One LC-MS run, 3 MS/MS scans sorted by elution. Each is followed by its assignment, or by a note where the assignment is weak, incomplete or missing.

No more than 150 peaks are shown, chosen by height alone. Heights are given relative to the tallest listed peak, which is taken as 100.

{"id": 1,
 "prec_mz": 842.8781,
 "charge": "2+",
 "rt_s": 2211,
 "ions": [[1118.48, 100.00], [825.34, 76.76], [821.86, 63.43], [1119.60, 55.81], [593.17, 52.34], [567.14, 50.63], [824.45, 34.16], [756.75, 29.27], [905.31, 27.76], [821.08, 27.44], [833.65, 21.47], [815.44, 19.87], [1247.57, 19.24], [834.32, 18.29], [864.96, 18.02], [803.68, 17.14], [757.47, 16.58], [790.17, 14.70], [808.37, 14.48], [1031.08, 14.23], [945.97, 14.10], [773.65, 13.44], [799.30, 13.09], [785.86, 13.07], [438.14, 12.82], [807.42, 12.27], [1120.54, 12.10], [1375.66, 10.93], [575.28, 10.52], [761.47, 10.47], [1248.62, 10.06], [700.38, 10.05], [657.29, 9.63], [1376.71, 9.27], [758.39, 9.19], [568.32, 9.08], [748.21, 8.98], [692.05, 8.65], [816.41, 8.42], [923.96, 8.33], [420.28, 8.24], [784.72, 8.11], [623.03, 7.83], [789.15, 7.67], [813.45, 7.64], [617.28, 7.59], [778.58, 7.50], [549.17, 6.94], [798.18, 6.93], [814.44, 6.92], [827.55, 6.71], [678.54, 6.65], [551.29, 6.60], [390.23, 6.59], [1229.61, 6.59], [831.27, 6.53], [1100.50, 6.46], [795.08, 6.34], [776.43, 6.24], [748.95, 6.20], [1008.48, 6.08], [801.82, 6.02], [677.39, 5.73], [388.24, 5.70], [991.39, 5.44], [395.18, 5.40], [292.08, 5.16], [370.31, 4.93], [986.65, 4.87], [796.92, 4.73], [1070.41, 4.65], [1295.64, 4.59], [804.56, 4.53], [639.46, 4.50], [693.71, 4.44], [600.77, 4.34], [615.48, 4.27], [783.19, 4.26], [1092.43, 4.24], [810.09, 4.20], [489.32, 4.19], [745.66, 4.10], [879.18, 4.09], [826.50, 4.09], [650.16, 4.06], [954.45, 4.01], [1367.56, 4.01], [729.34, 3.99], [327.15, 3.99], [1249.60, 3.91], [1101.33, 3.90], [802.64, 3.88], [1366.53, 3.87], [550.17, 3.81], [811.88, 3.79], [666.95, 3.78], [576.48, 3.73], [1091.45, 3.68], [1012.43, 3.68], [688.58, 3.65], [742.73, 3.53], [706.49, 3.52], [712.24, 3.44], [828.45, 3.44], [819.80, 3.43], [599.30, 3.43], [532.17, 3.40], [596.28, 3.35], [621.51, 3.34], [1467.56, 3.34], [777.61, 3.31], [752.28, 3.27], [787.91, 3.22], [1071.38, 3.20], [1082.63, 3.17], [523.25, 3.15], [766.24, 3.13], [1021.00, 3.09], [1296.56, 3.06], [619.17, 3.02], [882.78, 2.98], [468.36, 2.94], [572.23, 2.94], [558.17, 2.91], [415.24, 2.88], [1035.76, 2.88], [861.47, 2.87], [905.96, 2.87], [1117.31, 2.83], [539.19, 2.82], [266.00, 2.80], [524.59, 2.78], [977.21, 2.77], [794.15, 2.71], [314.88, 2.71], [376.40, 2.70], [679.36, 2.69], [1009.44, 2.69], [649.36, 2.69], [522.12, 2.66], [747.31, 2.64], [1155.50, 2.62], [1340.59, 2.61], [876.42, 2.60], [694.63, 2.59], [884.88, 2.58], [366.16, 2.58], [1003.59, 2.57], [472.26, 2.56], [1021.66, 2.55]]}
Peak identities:
390.23	y4
677.39	y7 +TGE
1118.48	y11
1247.57	y12 +E
1375.66	y13 +Q
756.75	y14²⁺ +H
438.14	b4
567.14	b5 +E
879.18	b8 +PSQ
1008.48	b9 +E
1366.53	b13
1467.56	b14 +T
1100.50	y11-H2O
1229.61	y12-H2O
292.08	b3-H2O
420.28	b4-H2O
549.17	b5-H2O
991.39	b9-NH3
1091.45	b10-H2O
1092.43	b10-NH3
539.19	a5
833.65	p-H2O²⁺
568.32	b5 M+1
1009.44	b9 M+1
1101.33	y11-H2O M+1
1119.60	y11 M+1
1248.62	y12 M+1
1367.56	b13 M+1
1376.71	y13 M+1
Proposed peptide: GDHQEPSQETGEATAK
Conf.: confident
Mods: none

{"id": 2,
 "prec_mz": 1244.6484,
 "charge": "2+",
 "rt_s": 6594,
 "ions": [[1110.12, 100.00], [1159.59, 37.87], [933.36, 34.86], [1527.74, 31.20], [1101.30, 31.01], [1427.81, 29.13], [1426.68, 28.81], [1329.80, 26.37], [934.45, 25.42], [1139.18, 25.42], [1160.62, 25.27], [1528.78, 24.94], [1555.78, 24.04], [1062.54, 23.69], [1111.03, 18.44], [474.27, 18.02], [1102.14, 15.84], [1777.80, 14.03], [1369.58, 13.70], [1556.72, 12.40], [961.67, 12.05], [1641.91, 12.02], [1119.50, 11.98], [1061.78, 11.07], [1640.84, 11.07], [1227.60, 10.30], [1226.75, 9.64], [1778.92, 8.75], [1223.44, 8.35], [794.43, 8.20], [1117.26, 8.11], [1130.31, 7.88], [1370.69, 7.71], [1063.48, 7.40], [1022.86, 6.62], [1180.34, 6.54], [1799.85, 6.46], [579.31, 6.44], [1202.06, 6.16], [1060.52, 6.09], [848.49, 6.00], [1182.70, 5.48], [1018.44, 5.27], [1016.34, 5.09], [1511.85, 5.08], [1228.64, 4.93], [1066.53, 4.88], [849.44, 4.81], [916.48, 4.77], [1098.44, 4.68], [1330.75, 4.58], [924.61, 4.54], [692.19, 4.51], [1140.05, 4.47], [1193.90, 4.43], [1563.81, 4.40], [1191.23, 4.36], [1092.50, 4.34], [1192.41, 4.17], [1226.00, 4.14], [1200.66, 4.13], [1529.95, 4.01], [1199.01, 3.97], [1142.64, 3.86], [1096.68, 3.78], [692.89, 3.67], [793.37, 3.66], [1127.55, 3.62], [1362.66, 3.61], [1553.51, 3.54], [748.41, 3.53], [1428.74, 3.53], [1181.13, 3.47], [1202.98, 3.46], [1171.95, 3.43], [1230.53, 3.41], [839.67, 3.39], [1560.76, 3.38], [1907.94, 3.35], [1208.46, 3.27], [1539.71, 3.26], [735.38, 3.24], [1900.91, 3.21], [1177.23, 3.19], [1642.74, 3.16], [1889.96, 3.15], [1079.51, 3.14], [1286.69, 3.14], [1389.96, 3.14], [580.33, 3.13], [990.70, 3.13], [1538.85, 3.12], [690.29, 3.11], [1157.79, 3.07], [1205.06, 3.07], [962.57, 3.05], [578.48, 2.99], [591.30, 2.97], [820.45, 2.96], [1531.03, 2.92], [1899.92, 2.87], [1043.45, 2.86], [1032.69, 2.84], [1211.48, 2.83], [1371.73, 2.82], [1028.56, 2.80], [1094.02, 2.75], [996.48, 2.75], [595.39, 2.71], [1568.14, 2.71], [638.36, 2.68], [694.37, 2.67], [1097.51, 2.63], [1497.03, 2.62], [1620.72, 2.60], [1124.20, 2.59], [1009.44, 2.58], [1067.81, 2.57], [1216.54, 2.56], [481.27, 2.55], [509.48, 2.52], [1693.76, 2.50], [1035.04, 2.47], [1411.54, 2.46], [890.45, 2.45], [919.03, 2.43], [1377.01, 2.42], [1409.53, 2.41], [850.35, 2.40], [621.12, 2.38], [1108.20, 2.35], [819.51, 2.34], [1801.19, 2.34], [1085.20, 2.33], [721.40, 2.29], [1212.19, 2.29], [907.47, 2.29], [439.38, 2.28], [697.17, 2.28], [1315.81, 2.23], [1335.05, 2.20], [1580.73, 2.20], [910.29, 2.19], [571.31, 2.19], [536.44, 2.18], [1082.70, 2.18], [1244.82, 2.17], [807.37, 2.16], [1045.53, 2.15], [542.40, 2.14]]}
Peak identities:
474.27	y4
933.36	y8
1159.59	y10 +PE
1369.58	y12 +PL
1426.68	y13 +G
1527.74	y14 +T
1640.84	y15 +L
1777.80	y16 +H
1061.78	y19²⁺ +SQE
1110.12	y20²⁺ +P
848.49	b7
961.67	b8 +L
1119.50	b10 +TG
1216.54	b11 +P
1329.80	b12 +L
1555.78	b14 +PE
1799.85	b16 +PF
1889.96	y17-NH3
694.37	b6-NH3
1538.85	b14-NH3
820.45	a7
1062.54	y9 or b9
1101.30	b20²⁺ or y20-H2O²⁺
934.45	y8 M+1
962.57	b8 M+1
1160.62	y10 M+1
1330.75	b12 M+1
1370.69	y12 M+1
1427.81	y13 M+1
1528.78	y14 M+1
1539.71	b14-NH3 M+1
1556.72	b14 M+1
1641.91	y15 M+1
1778.92	y16 M+1
Proposed peptide: (+57.02)-VIPSQEHLTGPLPEPFTNGEIR
Conf.: leaning

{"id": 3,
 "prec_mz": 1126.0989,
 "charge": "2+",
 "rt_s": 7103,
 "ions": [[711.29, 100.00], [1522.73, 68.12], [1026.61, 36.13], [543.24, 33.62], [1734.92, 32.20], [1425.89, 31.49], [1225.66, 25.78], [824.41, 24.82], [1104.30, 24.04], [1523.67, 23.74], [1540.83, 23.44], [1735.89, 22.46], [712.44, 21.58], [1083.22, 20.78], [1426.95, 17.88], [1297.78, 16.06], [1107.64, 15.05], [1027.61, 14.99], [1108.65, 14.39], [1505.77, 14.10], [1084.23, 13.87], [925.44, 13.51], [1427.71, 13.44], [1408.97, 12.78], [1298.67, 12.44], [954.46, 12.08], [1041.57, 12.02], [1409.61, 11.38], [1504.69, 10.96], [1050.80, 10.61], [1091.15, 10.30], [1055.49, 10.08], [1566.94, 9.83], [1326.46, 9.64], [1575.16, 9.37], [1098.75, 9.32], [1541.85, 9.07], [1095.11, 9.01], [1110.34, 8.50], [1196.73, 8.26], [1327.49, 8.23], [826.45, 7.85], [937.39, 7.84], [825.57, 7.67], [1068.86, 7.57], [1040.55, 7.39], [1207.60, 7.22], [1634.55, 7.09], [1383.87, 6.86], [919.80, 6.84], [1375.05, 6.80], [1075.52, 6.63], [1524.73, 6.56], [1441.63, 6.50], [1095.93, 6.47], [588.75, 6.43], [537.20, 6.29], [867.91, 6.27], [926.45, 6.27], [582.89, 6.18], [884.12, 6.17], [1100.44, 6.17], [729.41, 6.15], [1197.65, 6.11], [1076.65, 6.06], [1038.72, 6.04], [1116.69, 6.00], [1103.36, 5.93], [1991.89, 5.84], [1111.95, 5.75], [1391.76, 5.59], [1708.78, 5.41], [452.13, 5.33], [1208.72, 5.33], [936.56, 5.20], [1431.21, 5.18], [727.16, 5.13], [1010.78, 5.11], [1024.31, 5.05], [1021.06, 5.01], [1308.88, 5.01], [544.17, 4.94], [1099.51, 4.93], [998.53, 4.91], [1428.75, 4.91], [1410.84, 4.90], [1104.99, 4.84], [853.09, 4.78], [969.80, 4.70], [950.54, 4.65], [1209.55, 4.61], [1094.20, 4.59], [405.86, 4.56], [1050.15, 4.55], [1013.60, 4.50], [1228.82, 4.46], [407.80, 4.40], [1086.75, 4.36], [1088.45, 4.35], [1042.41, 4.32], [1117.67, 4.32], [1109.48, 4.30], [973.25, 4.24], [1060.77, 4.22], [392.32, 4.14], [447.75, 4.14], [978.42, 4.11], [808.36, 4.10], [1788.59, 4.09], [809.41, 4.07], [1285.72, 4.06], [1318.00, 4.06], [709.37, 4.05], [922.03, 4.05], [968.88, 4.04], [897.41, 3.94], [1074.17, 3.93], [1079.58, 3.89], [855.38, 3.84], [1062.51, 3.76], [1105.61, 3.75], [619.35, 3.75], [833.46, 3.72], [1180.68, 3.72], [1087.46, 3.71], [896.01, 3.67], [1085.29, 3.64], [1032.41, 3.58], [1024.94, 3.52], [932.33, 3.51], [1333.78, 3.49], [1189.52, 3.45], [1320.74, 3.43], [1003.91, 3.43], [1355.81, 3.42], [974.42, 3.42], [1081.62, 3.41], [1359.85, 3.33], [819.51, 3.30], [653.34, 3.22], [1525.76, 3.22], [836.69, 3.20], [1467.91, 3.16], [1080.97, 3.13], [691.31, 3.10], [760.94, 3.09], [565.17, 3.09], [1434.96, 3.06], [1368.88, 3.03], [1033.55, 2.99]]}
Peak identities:
543.24	y5
711.29	y7 +PA
824.41	y8 +I
925.44	y9 +T
1026.61	y10 +T
1196.73	y12 +AV
1297.78	y13 +T
1425.89	y14 +Q
1734.92	y17 +PLV
826.45	b8
954.46	b9 +Q
1055.49	b10 +T
1225.66	b12 +AV
1326.46	b13 +T
1540.83	b15 +TI
1708.78	b17 +PA
1991.89	b20 +PAD
1107.64	y11-H2O
709.37	b7-H2O
808.36	b8-H2O
936.56	b9-H2O
937.39	b9-NH3
1207.60	b12-H2O
1409.61	b14-H2O
1522.73	b15-H2O
544.17	y5 M+1
712.44	y7 M+1
825.57	y8 M+1
1027.61	y10 M+1
1298.67	y13 M+1
1327.49	b13 M+1
1426.95	y14 M+1
1523.67	b15-H2O M+1
1541.85	b15 M+1
1735.89	y17 M+1
Proposed peptide: N(+0.98)GESQPLVQTAVTTIPAPADLK
Conf.: fairly confident
Alternative assignments: NGESQ(+0.98)PLVQTAVTTIPAPADLK (doubtful)
Too few site-determining ions to place the modification firmly.
Mods: deamidation on N1 | Protein match: Fibronectin (FN1, Q28275) | Position in protein: 1657-1678

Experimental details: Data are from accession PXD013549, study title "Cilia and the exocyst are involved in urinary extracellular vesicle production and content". The biological source of the sample is Canis lupus familiaris. Sample details: strain: MDCK; material: extracellular vesicles from conditioned medium; medium: MEM with 5% exosome-depleted FBS; extract: ultracentrifugation pellet, tryptic digest. Proteolysis: trypsin. MS/MS acquired on LTQ Orbitrap Elite. Fragment masses are of low resolution, good to about 0.5 m/z.